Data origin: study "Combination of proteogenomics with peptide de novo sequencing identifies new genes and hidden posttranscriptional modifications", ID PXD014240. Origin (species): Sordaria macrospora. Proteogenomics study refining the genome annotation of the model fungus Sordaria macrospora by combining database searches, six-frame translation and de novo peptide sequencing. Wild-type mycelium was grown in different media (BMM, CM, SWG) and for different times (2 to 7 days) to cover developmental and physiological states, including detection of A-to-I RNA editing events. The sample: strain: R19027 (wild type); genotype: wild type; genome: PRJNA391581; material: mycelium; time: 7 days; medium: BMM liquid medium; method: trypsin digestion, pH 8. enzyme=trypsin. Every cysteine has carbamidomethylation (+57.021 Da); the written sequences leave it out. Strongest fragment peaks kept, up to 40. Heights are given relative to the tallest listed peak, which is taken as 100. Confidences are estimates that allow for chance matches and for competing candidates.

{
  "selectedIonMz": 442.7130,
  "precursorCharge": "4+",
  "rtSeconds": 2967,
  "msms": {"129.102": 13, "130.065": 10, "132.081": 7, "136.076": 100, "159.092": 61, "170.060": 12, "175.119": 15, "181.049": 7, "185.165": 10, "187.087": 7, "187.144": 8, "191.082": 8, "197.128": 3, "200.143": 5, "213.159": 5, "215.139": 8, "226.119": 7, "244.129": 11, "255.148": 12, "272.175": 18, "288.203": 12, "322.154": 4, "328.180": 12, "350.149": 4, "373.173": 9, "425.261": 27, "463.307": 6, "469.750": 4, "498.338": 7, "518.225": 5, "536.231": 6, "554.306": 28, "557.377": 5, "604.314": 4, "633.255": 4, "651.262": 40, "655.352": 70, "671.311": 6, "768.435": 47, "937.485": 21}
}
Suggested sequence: KDEYDYWLTEHLR [confident]
PTMs: none
Elemental formula: C81H114N20O25
Theoretical neutral mass: 1766.8264 Da
Precursor mass error: -2.0 ppm
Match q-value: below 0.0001
From protein: Geranylgeranyl transferase type-2 subunit beta (SMACR_08042, A0A8S8ZRU4)
Order not fixed by the main ion series: K1-D2, Y6-W7
Fragment ions:
m/z 136.076: immonium Y
m/z 159.092: immonium W
m/z 175.119: y1
m/z 187.087: b3++
m/z 187.144: internal LT-CO
m/z 197.128: internal LT-H2O
m/z 215.139: internal LT
m/z 226.119: b2-H2O
m/z 244.129: b2
m/z 288.203: y2
m/z 322.154: internal YW-CO
m/z 328.180: y5++
m/z 350.149: internal YW
m/z 373.173: b3
m/z 425.261: y3
m/z 518.225: b4-H2O
m/z 536.231: b4
m/z 554.306: y4
m/z 633.255: b5-H2O
m/z 651.262: b5
m/z 655.352: y5
m/z 768.435: y6
m/z 937.485: y7-NH3